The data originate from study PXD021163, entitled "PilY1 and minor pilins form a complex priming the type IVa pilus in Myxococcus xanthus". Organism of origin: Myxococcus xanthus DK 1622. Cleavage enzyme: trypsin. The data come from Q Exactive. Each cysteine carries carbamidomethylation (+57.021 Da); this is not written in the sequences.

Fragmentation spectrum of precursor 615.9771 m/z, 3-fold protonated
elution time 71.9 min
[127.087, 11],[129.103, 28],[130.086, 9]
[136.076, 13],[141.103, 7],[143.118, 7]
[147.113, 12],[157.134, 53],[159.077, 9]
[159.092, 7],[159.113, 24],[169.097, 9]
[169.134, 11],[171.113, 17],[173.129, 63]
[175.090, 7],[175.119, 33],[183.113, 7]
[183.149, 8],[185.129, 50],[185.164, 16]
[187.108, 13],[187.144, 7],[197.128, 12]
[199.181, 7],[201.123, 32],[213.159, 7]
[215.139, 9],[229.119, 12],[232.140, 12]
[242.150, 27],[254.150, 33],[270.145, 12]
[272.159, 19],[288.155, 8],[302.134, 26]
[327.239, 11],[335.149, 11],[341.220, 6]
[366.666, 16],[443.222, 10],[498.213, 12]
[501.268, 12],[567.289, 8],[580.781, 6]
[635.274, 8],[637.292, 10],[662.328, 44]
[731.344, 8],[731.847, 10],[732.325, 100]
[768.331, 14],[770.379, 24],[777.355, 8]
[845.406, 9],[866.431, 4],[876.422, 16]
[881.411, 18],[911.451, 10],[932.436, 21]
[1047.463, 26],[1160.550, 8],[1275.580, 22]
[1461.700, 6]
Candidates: {"LASISVDLDSLPHYCR": "99%"}
PTMs: only the fixed ones; Chemical formula: C80H128N22O26S; Monoisotopic mass: 1844.9091 Da; Mass error: +0.2 ppm; Intensity explained: 61%; Bond coverage: 13 of 15; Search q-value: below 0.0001; Protein: Polysaccharide deacetylase domain protein (MXAN_1945, Q1DAZ0); Location: 3-18; Protein's organism: Myxococcus xanthus; Measured neutral mass: 1844.909 Da
Assignments: y1 +R 175.12, y2 +C 335.15, y3 +Y 498.21, y4 +H 635.27, y5 +P 732.33, y5 2+ 366.67, y6 +L 845.41, y7 +S 932.44, y8 +D 1047.46, y9 +L 1160.55, y9 2+ 580.78, y10 +D 1275.58, y12 2+ +SV 731.34, b2 +LA 185.13, b3 +S 272.16, b3-H2O 254.15, a2 157.13, internal AS 159.08, internal SV-CO 159.11, internal SV-H2O 169.10, internal SI-CO 173.13, internal SI-H2O 183.11, internal SV 187.11, internal SI 201.12, internal DL 229.12, internal SIS-H2O 270.15, internal SIS 288.16, internal SVD 302.13, imm(Y) 136.08, y12 2+ iso1 731.85